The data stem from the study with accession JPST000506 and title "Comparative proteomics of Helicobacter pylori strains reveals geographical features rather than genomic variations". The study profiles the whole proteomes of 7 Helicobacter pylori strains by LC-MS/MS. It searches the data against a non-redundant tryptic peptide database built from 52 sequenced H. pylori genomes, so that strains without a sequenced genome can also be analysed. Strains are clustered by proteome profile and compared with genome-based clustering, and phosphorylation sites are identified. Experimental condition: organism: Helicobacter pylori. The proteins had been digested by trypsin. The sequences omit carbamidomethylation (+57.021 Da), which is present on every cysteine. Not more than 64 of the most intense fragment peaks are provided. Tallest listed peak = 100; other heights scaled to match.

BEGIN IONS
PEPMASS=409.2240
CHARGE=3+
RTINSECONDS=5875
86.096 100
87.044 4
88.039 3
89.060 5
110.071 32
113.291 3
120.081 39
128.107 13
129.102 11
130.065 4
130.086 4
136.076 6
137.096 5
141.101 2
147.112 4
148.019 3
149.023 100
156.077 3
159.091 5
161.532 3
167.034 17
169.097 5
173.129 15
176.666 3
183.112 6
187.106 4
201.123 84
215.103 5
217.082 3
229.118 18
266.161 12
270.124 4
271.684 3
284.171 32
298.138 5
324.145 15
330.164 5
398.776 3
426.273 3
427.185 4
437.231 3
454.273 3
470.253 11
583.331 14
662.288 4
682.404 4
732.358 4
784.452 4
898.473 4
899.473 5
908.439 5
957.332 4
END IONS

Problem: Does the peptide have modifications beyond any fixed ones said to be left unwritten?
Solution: None to report.

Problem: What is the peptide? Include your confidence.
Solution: VDLDTVLWHK
Assignment confidence: firm
Runners-up: none

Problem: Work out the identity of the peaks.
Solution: 86.096 is L/I immonium; 88.039 is D immonium; 110.071 is H immonium; 129.102 is y1-H2O; 130.086 is y1-NH3; 147.112 is y1; 159.091 is W immonium; 187.106 is a2; 215.103 is b2; 266.161 is y2-H2O; 284.171 is y2; 330.164 is int(LDT); 437.231 is int(LWH); 470.253 is y3; 583.331 is y4; 682.404 is y5; 898.473 is y7

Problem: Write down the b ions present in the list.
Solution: b2.

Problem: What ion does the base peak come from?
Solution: The ion L/I immonium gives the peak at m/z 86.096; it corresponds to the immonium ion of leucine or isoleucine.

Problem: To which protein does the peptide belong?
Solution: Transcription termination/antitermination protein NusG (nusG, P55976, Helicobacter pylori), residues 69 to 78.